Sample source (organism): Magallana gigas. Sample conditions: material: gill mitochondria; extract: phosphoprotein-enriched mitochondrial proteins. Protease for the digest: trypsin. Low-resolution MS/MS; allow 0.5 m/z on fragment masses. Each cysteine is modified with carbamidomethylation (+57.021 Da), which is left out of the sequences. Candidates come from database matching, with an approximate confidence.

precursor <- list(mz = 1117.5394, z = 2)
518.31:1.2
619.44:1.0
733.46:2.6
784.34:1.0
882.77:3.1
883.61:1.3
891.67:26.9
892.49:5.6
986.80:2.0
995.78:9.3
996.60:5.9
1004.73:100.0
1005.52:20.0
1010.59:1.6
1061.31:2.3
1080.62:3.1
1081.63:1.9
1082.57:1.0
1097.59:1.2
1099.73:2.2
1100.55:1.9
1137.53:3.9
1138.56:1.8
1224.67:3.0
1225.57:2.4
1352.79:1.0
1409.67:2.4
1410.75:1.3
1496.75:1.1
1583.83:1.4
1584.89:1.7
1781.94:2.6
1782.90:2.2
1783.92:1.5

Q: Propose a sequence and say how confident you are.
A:
- LLPEPTSSGQSGPSYNTQSQR 0.99

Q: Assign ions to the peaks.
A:
y5	619.44
y6	733.46
y11	1224.67
y13	1409.67
y17	1781.94
y17 2+	891.67
y19 2+	1004.73
y20 2+	1061.31
b10	1010.59
y19-H2O 2+	995.78
y11 M+1	1225.57
y13 M+1	1410.75
y17 M+1	1782.90

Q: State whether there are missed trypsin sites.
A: No, none.